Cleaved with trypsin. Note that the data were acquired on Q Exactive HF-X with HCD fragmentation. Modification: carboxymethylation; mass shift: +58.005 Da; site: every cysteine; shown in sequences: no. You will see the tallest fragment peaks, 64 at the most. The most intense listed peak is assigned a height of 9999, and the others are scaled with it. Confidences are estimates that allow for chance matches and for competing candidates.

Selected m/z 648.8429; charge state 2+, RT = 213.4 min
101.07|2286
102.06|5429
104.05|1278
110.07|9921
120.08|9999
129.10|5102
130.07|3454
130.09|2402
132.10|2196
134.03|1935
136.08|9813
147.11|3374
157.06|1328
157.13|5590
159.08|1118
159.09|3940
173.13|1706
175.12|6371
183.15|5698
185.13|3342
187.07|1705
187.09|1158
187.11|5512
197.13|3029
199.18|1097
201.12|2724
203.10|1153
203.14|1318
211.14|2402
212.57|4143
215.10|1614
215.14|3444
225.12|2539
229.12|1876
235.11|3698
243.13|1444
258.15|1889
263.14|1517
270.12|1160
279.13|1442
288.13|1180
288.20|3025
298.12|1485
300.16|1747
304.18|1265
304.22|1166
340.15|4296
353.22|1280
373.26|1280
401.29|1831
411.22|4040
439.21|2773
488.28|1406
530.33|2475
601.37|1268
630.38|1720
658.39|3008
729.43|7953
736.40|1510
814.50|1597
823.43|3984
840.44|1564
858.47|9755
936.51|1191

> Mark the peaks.
m/z 175.12: y1
m/z 288.20: y2
m/z 401.29: y3
m/z 530.33: y4
m/z 658.39: y5
m/z 729.43: y6
m/z 858.47: y7
m/z 225.12: b2
m/z 340.15: b3
m/z 439.21: b4
m/z 840.44: y7-H2O
m/z 197.13: a2
m/z 411.22: a4
m/z 300.16: internal VEA
m/z 101.07: Q immonium
m/z 102.06: E immonium

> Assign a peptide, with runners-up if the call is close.
(pyro)-QIDVEAQEILR - 99%